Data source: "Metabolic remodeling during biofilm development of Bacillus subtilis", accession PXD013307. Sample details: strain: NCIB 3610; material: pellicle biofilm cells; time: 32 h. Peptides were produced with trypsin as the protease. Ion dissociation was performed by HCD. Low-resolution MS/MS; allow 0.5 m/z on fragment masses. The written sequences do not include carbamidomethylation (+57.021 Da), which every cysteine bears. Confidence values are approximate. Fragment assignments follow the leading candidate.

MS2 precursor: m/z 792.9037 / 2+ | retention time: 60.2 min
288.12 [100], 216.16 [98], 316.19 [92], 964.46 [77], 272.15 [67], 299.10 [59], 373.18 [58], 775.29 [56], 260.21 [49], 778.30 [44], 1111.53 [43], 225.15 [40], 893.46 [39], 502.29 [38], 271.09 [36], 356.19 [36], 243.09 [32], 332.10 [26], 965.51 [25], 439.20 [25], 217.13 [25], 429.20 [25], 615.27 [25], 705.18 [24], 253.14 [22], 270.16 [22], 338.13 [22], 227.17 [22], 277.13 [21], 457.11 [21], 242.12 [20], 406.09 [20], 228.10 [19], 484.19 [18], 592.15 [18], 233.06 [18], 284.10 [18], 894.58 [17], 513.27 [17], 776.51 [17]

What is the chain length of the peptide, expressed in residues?
It has 13 residues.

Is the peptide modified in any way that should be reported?
No, none.

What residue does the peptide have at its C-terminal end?
K (lysine).

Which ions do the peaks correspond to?
260.21 = y2, 502.29 = y4, 615.27 = y5, 778.30 = y6, 893.46 = y7, 964.46 = y8, 1111.53 = y9, 316.19 = b2, 242.12 = y2-18, 484.19 = y4-18, 288.12 = a2, 373.18 = y3 or b3, 894.58 = y7 13C, 965.51 = y8 13C

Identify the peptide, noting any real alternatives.
1. WEGTFADYLEIIK	confident

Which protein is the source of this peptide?
ATP-dependent protease PrkA (prkA, P39134), residues 19 to 31.

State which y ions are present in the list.
y2, y4, y5, y6, y7, y8 and y9.

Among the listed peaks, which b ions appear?
b2.